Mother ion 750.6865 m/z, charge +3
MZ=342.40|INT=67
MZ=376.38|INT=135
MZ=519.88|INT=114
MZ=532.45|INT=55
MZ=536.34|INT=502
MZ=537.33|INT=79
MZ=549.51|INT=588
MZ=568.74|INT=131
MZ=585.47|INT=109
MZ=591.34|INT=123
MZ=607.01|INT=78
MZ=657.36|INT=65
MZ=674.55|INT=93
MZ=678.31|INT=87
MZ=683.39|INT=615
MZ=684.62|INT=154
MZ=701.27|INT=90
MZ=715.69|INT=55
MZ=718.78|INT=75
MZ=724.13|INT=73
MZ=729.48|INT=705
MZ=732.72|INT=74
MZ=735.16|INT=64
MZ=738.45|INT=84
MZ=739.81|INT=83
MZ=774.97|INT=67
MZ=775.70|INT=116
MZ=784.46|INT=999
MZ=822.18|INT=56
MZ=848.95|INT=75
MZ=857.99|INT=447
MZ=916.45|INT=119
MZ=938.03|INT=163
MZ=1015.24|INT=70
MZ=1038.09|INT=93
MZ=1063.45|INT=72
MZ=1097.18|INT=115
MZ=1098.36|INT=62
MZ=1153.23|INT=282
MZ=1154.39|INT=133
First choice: [+229.1629]-DVFSGSDTDPDMAFC[+57.0215]K[+229.1629]
P(correct): 99%
Other possibilities: nothing close
Calculated mass: 2249.0386 Da; Precursor mass error: -0.4 ppm; Explained intensity: 62%; From protein: Multifunctional procollagen lysine hydroxylase and glycosyltransferase LH3 (PLOD3, O60568); Protein positions: 480-495; Organism: Homo sapiens; Neutral mass: 2249.038 Da; Order not shown by the fragments: D1-F3, G5-D7, P10-A13
Interpreted peaks:
y3²⁺: 342.40
y1: 376.38
b8²⁺: 519.88
y2: 536.34
y2 13C: 537.33
y7²⁺: 549.51
b9-H2O²⁺ or b9-NH3²⁺: 568.74
b3: 591.34
y8²⁺: 607.01
y9²⁺: 657.36
b11-H2O²⁺: 674.55
b4: 678.31
y3: 683.39
b12-H2O²⁺: 739.81
b13²⁺: 784.46
b14-H2O²⁺: 848.95
b14²⁺: 857.99
b15²⁺: 938.03

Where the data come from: The sample was obtained from Homo sapiens. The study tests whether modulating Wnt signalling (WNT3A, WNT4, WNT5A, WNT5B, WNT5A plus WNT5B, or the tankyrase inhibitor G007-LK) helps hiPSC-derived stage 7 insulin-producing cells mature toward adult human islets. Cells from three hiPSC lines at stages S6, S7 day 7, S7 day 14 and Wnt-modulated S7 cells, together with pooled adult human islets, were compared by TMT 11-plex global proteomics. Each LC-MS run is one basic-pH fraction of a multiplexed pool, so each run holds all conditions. Experimental condition: run type: fraction series; material: hiPSC-derived pancreatic endocrine cells and adult pancreatic islets (mixed in TMT pool); extract: basic pH reversed-phase peptide fraction. Digestion enzyme: trypsin. MS2 spectra: CID, acquired on Orbitrap Fusion. Fragments were measured at unit resolution, so match them within 0.5 m/z.